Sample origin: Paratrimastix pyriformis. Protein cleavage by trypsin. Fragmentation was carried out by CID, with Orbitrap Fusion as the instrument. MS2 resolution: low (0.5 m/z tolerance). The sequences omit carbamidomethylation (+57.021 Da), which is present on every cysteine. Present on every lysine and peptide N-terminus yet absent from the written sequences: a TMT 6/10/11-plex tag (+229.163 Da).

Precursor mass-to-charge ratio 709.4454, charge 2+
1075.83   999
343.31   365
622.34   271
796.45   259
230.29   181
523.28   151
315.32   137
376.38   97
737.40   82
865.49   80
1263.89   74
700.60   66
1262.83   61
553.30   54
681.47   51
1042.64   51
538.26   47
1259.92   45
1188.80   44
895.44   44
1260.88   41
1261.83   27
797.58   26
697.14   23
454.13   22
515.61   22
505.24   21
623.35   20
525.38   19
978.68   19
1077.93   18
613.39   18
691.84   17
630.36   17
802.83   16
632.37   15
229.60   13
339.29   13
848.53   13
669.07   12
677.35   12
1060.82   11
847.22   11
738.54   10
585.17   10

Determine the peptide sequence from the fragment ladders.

The 2+ precursor at m/z 709.4454 corresponds to a neutral mass of 1416.876 Da.

y series read C-terminus first; origin at water plus a proton (19.018):
y1 376.38: +357.36 = K(+229.16)
y2 523.28: +146.90 = F
y3 622.34: +99.06 = V
y4 737.40: +115.06 = D
y5 865.49: +128.09 = Q
y7 1075.83: +210.34 = possibly L/I + P
The last y ion falls 342.05 short of MH+, which corresponds to L/I with the terminal +229.16

b-ion ladder, read starting at the N-terminus, from a single proton (1.007):
b1 343.31: +342.30 = L/I with the terminal +229.16
b3 553.30: +209.99 = possibly L/I + P
b4 681.47: +128.17 = Q
b5 796.45: +114.98 = D
b6 895.44: +98.99 = V
b7 1042.64: +147.20 = F
How far from the last b ion to MH+ minus water? 357.23 = K(+229.16)

Sequence with mass gaps: L[209.99]QDVFK. L = Leu or Ile.

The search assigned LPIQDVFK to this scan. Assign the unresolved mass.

209.99 = PI (calculated 210.137)
Peptide mass: 1416.875 Da (calculated).

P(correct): 99%
Explained peaks: 376.38 y1; 523.28 y2; 622.34 y3; 737.40 y4; 865.49 y5; 1075.83 y7; 538.26 y7++; 343.31 b1; 553.30 b3; 681.47 b4; 796.45 b5; 895.44 b6; 1042.64 b7; 505.24 y2-H2O; 315.32 a1; 700.60 precursor-H2O++; 623.35 y3 13C; 738.54 y4 13C; 797.58 b5 13C